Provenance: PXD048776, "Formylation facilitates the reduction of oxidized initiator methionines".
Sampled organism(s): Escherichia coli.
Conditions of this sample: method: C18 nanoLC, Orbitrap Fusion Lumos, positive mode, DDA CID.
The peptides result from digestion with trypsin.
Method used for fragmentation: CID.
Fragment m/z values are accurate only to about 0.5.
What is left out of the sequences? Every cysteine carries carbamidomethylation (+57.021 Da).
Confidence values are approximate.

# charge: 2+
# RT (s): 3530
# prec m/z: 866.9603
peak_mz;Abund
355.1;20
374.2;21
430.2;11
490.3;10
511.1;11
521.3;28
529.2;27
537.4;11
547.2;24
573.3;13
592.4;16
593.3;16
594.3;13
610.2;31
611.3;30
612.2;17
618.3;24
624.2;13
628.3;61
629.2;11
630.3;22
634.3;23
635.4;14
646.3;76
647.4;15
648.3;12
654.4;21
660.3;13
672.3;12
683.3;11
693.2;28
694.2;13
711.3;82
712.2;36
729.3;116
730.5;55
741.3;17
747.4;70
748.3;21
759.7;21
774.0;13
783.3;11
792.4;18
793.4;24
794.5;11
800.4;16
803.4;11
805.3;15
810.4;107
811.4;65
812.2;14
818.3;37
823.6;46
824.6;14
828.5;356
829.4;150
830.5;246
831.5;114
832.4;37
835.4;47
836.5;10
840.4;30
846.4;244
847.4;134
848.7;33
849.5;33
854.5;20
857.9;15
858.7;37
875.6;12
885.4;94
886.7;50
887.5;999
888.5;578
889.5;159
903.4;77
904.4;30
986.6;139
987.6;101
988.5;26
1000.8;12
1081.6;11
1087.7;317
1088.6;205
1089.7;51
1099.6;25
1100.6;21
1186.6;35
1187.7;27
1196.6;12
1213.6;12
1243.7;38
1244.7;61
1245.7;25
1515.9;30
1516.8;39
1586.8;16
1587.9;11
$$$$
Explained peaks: 374.2 y4, 521.3 y5, 529.2 b6-18, 547.2 b6, 618.3 a7, 628.3 b7-18, 629.2 b7-18 M+1, 634.3 y6, 646.3 b7, 647.4 b7 M+1, 729.3 b8-18, 730.5 y15^2, 747.4 b8, 748.3 b8 M+1, 828.5 b9-18, 829.4 b9-18 M+1, 830.5 y8, 831.5 y8 M+1, 846.4 b9, 847.4 b9 M+1, 885.4 b10-18, 887.5 y9, 888.5 y9 M+1, 903.4 b10, 904.4 b10 M+1, 986.6 y10, 987.6 y10 M+1, 1087.7 y11, 1088.6 y11 M+1, 1099.6 b12, 1100.6 b12 M+1, 1186.6 y12, 1187.7 y12 M+1, 1243.7 y13, 1515.9 b16
Best hit: VSSSEGVTVGPVLM[Oxidation]GVAK 99%
Modifications: oxidation on M14 | Molecular formula: C74H129N19O26S | Theoretical neutral mass: 1731.9077 Da | Source protein: NADP-dependent malic enzyme (maeB, P76558) | Residues: 712-729 | Protein's organism: Escherichia coli